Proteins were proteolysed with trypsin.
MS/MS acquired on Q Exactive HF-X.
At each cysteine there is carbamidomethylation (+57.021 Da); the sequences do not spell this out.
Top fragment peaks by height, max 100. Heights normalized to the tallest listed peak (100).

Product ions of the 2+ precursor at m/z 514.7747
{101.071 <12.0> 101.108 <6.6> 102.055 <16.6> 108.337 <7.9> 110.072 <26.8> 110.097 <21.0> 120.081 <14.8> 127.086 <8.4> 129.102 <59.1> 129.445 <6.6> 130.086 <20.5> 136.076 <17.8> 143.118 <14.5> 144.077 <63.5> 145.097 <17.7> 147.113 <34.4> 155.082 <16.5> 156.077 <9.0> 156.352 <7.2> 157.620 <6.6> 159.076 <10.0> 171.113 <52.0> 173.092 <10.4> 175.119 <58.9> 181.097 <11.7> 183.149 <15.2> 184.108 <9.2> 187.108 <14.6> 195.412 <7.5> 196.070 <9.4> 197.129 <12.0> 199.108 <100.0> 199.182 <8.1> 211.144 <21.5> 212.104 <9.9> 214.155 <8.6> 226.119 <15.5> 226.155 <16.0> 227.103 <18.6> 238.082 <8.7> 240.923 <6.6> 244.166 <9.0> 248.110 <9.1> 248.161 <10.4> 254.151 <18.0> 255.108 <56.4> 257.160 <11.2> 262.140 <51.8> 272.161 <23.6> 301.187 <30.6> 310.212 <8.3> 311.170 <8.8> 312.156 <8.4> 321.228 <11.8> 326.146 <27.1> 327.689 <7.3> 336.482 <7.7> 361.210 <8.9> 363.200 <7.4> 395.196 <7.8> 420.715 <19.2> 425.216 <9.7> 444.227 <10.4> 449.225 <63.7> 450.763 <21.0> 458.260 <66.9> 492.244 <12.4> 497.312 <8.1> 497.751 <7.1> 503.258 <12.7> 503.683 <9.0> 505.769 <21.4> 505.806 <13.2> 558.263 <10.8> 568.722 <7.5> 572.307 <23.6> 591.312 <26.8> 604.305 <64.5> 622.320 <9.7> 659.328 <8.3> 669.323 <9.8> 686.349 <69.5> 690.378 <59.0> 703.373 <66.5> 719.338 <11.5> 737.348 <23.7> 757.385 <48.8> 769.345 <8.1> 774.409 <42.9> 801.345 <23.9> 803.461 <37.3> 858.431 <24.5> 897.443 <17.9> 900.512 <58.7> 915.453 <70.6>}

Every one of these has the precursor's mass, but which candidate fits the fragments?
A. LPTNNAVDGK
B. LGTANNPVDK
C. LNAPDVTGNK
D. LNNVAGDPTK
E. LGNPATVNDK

Pick B, LGTANNPVDK. Matched fragment ions of the b and y series: 3 for A, 11 for B, 2 for C, 3 for D and 5 for E.

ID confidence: firm
Annotated peaks:
- K immonium, 101.108
- y1-H2O, 129.102
- y1-NH3, 130.086
- a2, 143.118
- y1, 147.113
- b2, 171.113
- a3, 244.166
- b3-H2O, 254.151
- y2, 262.140
- b3, 272.161
- internal NPV, 311.170
- internal PVD, 312.156
- internal NNP, 326.146
- y3, 361.210
- y8-H2O²⁺, 420.715
- internal NNPV, 425.216
- y9-H2O²⁺, 449.225
- y4, 458.260
- precursor-H2O²⁺, 505.769
- y5, 572.307
- y6-NH3, 669.323
- y6, 686.349
- y7, 757.385
- y8, 858.431
- y9-H2O, 897.443
- y9, 915.453